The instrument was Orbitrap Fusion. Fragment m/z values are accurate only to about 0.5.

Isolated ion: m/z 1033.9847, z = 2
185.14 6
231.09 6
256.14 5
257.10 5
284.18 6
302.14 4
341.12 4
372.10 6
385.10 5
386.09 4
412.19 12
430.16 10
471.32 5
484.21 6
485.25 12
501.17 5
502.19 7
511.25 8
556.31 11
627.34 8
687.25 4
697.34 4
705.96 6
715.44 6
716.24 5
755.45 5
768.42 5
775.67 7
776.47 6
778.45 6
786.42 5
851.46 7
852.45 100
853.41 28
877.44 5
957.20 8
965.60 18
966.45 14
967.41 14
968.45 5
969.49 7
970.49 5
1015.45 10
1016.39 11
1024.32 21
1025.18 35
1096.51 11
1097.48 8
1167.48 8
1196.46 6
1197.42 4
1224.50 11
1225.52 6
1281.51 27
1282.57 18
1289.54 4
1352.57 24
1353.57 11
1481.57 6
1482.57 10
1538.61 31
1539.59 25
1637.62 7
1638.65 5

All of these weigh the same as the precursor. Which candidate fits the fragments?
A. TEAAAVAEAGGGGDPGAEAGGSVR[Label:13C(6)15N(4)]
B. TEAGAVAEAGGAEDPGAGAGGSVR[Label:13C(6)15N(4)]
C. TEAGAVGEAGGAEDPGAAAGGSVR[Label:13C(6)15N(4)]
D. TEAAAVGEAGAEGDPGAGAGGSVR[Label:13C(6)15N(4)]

Final answer: C, TEAGAVGEAGGAEDPGAAAGGSVR[Label:13C(6)15N(4)].

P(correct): 0.99
Annotated peaks: 185.14 y1, 231.09 b2, 302.14 b3, 341.12 b4-18, 412.19 b5-18, 430.16 b5, 485.25 y5, 501.17 a6, 511.25 b6-18, 556.31 y6, 627.34 y7, 687.25 a8, 697.34 b8-18, 715.44 b8, 755.45 y9, 768.42 b9-18, 786.42 b9, 852.45 y10, 853.41 y10 13C, 967.41 y11, 968.45 y11 13C, 1025.18 precursor-18(2+), 1096.51 y12, 1097.48 y12 13C, 1167.48 y13, 1224.50 y14, 1225.52 y14 13C, 1281.51 y15, 1282.57 y15 13C, 1352.57 y16, 1353.57 y16 13C, 1481.57 y17, 1538.61 y18, 1539.59 y18 13C, 1637.62 y19, 1638.65 y19 13C